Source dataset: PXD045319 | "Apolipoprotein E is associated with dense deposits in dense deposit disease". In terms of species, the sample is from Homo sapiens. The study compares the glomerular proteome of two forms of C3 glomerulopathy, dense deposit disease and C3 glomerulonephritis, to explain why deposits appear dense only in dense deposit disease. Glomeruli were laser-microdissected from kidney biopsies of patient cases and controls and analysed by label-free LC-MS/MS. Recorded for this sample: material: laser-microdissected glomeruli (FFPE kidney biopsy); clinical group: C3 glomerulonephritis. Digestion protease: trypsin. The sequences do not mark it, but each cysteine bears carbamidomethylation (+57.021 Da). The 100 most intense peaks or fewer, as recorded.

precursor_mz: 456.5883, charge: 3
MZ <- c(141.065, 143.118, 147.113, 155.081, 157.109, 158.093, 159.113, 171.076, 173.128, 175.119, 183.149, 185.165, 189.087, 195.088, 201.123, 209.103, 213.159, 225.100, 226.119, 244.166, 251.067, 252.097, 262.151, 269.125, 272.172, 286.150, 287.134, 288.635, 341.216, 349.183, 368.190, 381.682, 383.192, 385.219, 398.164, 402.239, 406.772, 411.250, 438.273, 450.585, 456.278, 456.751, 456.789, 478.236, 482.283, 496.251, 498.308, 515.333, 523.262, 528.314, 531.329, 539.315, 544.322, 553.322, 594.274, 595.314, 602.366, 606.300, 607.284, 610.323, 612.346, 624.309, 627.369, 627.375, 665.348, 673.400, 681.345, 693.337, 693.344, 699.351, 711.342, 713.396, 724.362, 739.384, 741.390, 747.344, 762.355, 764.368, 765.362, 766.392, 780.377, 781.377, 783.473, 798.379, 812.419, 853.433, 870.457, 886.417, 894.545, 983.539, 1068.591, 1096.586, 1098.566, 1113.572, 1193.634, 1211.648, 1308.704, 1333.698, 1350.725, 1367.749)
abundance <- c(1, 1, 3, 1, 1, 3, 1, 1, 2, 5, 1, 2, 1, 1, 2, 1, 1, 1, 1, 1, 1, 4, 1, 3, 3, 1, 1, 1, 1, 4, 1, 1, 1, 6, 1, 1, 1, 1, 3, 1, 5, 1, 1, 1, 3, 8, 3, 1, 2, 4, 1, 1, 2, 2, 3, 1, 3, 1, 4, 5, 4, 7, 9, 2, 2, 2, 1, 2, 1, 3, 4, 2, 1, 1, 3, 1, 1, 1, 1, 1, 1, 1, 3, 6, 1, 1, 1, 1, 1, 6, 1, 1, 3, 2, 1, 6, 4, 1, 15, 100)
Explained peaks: 1367.749 = p+, 627.369 = y6+, 385.219 = b3+, 1211.648 = y11+, 983.539 = y9+, 175.119 = y1+, 612.346 = b5+, 498.308 = b4+, 482.283 = y4-NH3+, 272.172 = y2+, 1098.566 = y10+, 741.390 = b6+, 158.093 = y1-NH3+, 713.396 = a6+, 553.322 = y5-NH3+, 739.384 = y7-NH3+, 1193.634 = b11+, 1068.591 = a10+, 781.377 = b7-NH3+, 870.457 = y8+, 724.362 = b6-NH3+, 411.250 = y3-NH3+, 1096.586 = b10+, 157.109 = y1-H2O+, 450.585 = p-H2O+++, 368.190 = b3-NH3+, 853.433 = y8-NH3+
Peptide matches:
1) RLDINEGAARPR [very high, 99%]
Modified residues: none | Precursor mass error: +0.1 ppm | Bonds covered: 8 of 11 | Source protein: EF-hand domain-containing protein D1 (EFHD1, Q9BUP0) | Residues: 62-73 | Order taken from the database: G7-R10